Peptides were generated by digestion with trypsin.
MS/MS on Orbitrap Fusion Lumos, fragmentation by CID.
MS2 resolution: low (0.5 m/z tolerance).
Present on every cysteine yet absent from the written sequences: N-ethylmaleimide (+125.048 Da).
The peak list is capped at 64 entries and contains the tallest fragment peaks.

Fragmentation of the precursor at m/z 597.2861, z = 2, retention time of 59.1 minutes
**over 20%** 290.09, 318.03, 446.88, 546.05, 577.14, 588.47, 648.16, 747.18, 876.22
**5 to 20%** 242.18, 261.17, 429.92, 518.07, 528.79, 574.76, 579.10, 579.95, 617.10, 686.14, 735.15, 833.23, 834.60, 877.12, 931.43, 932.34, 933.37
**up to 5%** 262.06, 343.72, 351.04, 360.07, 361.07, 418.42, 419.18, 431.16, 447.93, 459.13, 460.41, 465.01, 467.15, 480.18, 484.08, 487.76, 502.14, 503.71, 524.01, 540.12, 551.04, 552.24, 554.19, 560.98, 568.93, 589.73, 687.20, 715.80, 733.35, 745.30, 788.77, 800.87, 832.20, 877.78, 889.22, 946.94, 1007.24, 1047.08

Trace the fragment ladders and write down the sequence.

In neutral form, the 2+ precursor at m/z 597.2861 has a mass of 1192.558 Da.

With water plus a proton (19.018) as the starting point, the y ladder from the C-terminus reads:
y(n) 351.04: +332.02 = a stretch that the mass alone does not identify
y(n) 480.18: +129.14 = E
y(n) 577.14: +96.96 = P
y(n) 648.16: +71.02 = A
y(n) 747.18: +99.02 = V
y(n) 876.22: +129.04 = E
y(n) 1007.24: +131.02 = M
Spacing between the final y ion and MH+: 186.32 = W

The b ladder begins at 1.007 (a proton) and is read from the N-terminus:
b2 318.03: +317.02 = maybe M + W; order not shown
b3 446.88: +128.85 = E
b4 546.05: +99.17 = V
b5 617.10: +71.05 = A

That gives WMEVAPE<gap 332.02>; these steps do not settle the rest.

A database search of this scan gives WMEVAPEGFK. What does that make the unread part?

GFK accounts for the 332.02 gap (calc. 332.185).
Peptide mass: 1192.559 Da (calculated).

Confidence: very high, 99%
What each peak is: 351.04 = y3 | 480.18 = y4 | 577.14 = y5 | 648.16 = y6 | 747.18 = y7 | 876.22 = y8 | 1007.24 = y9 | 318.03 = b2 | 446.88 = b3 | 546.05 = b4 | 617.10 = b5 | 290.09 = a2 | 518.07 = a4 | 686.14 = a6 | 588.47 = p-18^2 | 447.93 = b3 M+1 | 877.12 = y8 M+1